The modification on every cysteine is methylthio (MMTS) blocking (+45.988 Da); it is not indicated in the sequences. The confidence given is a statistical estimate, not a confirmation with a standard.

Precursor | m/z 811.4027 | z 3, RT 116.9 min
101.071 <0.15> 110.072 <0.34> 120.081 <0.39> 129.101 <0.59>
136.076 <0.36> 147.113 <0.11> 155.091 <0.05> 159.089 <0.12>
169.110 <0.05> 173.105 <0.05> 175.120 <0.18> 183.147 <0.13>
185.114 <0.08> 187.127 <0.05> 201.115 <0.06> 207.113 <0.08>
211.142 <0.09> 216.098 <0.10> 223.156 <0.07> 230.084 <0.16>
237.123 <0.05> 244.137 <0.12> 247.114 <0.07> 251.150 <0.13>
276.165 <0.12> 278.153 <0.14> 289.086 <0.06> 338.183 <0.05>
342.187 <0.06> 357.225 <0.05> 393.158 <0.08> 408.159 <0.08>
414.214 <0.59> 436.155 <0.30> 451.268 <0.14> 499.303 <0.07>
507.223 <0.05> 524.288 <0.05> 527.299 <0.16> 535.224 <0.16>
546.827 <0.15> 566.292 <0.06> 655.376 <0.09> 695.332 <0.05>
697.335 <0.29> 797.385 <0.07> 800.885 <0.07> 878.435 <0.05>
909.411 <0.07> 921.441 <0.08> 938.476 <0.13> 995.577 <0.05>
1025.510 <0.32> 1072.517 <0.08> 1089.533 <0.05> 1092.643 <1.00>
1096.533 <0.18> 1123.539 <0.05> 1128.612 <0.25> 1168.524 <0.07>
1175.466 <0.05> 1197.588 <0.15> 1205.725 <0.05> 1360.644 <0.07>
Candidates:
1. FKPLNQSQEYTASQIMDLYR (0.99)
Modifications: none; Formula: C108H166N28O34S; Monoisotopic mass: 2431.1842 Da; Bonds covered: 11 of 19; Protein: Phenylalanine--tRNA ligase beta subunit (FARSB, Q5ZJ61); Organism: Gallus gallus; Order not shown by the fragments: F1-K2, P3-E9, Q14-I15
Interpreted peaks: Q immonium (101.07), F immonium (120.08), Y immonium (136.08), y1 (175.12), b2 (276.17), y2 (338.18), y3 (451.27), y4 (566.29), b12-H2O++ (695.33), y5 (697.34), y7-NH3 (921.44), y7 (938.48), y8 (1025.51), y9 (1096.53), y10 (1197.59), y11 (1360.64)

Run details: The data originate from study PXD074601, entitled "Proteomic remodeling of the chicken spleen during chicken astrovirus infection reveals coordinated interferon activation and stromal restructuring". The sample comes from Gallus gallus. Experimental condition: strain: specific-pathogen-free White Leghorn; material: spleen; time: 4 days post-infection. Protein cleavage by trypsin. Measured on Q Exactive.